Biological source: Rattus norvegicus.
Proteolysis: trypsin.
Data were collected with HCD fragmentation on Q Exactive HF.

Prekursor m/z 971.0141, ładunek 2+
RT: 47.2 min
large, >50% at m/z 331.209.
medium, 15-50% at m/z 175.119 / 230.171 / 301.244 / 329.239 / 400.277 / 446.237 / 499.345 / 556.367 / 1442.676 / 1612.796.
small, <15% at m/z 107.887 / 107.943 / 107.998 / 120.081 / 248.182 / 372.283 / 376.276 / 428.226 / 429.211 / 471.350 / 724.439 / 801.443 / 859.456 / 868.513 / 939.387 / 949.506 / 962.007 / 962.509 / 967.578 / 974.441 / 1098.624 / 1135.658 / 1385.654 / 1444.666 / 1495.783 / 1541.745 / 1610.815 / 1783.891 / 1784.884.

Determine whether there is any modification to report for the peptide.
Yes. To be listed: a TMT 6/10/11-plex tag on the N-terminus and deamidation on N13.

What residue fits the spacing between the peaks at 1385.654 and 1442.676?
Observed 57.022, residue mass 57.021, matched to glycine (G).

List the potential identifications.
[TMT6plex]-VAVGPNTVMSFYN[Deamidated]GVR
Confidence: 0.99

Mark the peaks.
120.081 -> Imm-F | 175.119 -> y(1) | 230.171 -> intact tag | 301.244 -> a(1) | 329.239 -> b(1) | 331.209 -> y(3) | 372.283 -> a(2) | 400.277 -> b(2) | 428.226 -> y(4)-H2O | 429.211 -> y(4)-NH3 | 446.237 -> y(4) | 471.350 -> a(3) | 499.345 -> b(3) | 556.367 -> b(4) | 868.513 -> b(7) | 962.007 -> precursor-H2O 2+ | 962.509 -> precursor-H2O 2+ iso1 | 967.578 -> b(8) | 974.441 -> y(8) | 1098.624 -> b(9) | 1385.654 -> y(12) | 1442.676 -> y(13) | 1495.783 -> b(12) | 1541.745 -> y(14) | 1610.815 -> b(13) | 1612.796 -> y(15)

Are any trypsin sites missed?
Missed cleavages: none.

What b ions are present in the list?
b1, b2, b3, b4, b7, b8, b9, b12 and b13.

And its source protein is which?
Histone-lysine N-methyltransferase SETD7 (Setd7, A0A8I6A0F7), residues 235 to 250.

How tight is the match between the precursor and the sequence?
Theory gives m/z 971.0087; the error is then +5.5 ppm.